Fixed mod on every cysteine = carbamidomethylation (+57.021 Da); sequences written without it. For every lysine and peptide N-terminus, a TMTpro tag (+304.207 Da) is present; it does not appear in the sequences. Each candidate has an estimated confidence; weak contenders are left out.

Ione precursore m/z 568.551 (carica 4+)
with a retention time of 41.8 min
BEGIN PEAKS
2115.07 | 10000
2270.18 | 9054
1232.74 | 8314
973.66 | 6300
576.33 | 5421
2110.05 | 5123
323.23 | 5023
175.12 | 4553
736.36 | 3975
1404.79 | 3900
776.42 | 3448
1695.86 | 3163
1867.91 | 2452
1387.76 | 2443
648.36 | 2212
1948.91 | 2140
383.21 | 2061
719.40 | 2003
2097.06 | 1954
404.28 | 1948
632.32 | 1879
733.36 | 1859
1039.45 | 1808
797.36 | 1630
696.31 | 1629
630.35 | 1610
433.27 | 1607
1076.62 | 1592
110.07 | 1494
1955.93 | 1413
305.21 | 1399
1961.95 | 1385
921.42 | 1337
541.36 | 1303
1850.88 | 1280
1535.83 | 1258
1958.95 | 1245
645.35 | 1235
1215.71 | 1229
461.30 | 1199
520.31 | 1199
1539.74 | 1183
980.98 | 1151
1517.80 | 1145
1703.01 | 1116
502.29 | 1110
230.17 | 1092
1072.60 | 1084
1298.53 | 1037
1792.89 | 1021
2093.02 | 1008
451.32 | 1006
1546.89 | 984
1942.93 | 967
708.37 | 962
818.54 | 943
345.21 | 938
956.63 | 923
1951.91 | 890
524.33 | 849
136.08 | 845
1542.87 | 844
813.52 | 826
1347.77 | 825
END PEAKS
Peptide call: VGDCMGDSGDKPLRR
P(correct): 99%
Formula: C81[13C]14H161N25[15N]4O30S2
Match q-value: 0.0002
Protein's organism: Rattus norvegicus
Neutral mass: 2270.175 Da
Stretches of unproven order: S8-D10, P12-R14
Annotation:
BEGIN PEAKS
2115.07 | 10000 none
2270.18 | 9054 none
1232.74 | 8314 y8
973.66 | 6300 y5
576.33 | 5421 b3
2110.05 | 5123 none
323.23 | 5023 none
175.12 | 4553 y1
736.36 | 3975 b4
1404.79 | 3900 y10
776.42 | 3448 none
1695.86 | 3163 y12
1867.91 | 2452 y14
1387.76 | 2443 y10-NH3
648.36 | 2212 none
1948.91 | 2140 none
383.21 | 2061 none
719.40 | 2003 none
2097.06 | 1954 b14
404.28 | 1948 b1
632.32 | 1879 none
733.36 | 1859 none
1039.45 | 1808 b7
797.36 | 1630 none
696.31 | 1629 none
630.35 | 1610 none
433.27 | 1607 none
1076.62 | 1592 none
110.07 | 1494 none
1955.93 | 1413 none
305.21 | 1399 cleaved tag
1961.95 | 1385 none
921.42 | 1337 none
541.36 | 1303 y4
1850.88 | 1280 y14-NH3
1535.83 | 1258 y11
1958.95 | 1245 none
645.35 | 1235 none
1215.71 | 1229 y8-NH3
461.30 | 1199 b2
520.31 | 1199 none
1539.74 | 1183 none
980.98 | 1151 none
1517.80 | 1145 none
1703.01 | 1116 none
502.29 | 1110 none
230.17 | 1092 none
1072.60 | 1084 none
1298.53 | 1037 b10
1792.89 | 1021 y13-H2O
2093.02 | 1008 none
451.32 | 1006 none
1546.89 | 984 none
1942.93 | 967 none
708.37 | 962 a4
818.54 | 943 none
345.21 | 938 none
956.63 | 923 y5-NH3
1951.91 | 890 none
524.33 | 849 y4-NH3
136.08 | 845 none
1542.87 | 844 none
813.52 | 826 none
1347.77 | 825 y9
END PEAKS
Probable second peptide in the scan: GASQAGMTGYGM[Oxidation]PR, 3+, precursor 568.61. Ions: b2 433.27, b3 520.31, b4 648.36, y6 696.31, b5 719.40, b6 776.42, y7 797.36

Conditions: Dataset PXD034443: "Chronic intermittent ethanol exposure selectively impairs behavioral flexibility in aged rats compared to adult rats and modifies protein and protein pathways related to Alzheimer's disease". Organism: Rattus norvegicus. Conditions of this sample: material: hippocampus; time: young adult (8 weeks old at start); tmt mix: ethanol gavage and water gavage rats; fraction: 1. The digesting enzyme was trypsin. Tandem mass spectra were obtained on Q Exactive HF.